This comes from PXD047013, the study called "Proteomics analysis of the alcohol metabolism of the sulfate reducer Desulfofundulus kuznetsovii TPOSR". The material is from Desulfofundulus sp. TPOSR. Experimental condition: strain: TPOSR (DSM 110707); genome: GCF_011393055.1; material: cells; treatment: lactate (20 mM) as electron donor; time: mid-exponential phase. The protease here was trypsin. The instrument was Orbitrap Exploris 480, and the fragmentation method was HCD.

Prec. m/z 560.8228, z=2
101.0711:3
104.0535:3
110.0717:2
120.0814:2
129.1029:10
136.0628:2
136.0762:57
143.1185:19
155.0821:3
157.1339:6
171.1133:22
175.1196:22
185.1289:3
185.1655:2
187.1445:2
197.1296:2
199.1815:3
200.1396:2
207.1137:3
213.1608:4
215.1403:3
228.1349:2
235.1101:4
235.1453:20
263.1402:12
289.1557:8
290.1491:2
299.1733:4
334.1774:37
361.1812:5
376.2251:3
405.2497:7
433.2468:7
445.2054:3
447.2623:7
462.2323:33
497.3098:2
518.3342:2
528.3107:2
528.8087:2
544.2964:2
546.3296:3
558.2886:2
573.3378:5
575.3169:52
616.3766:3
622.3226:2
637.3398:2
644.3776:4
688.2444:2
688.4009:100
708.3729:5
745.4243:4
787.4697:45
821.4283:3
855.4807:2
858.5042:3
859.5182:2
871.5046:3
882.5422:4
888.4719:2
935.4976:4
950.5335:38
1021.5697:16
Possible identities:
  VAYVIITADR (50%)
  VAYVLITADR (50%)
I/L variants: identical fragment masses.
Fragment annotation (first sequence):
Imm-Y 136.0762
a2 143.1185
b2 171.1133
y1 175.1196
internal VI-CO 185.1655
internal IT-CO 187.1445
internal IT-H2O 197.1296
internal AY-CO 207.1137
internal VI 213.1608
internal IT 215.1403
internal AY 235.1101
internal YV-CO 235.1453
internal YV 263.1402
y2 290.1491
b3 334.1774
y3 361.1812
internal YVI 376.2251
a4 405.2497
b4 433.2468
y4-NH3 445.2054
internal AYVI 447.2623
y4 462.2323
a5 518.3342
b5 546.3296
y5-NH3 558.2886
y5 575.3169
y6 688.4009
y7 787.4697
y8 950.5335
y9 1021.5697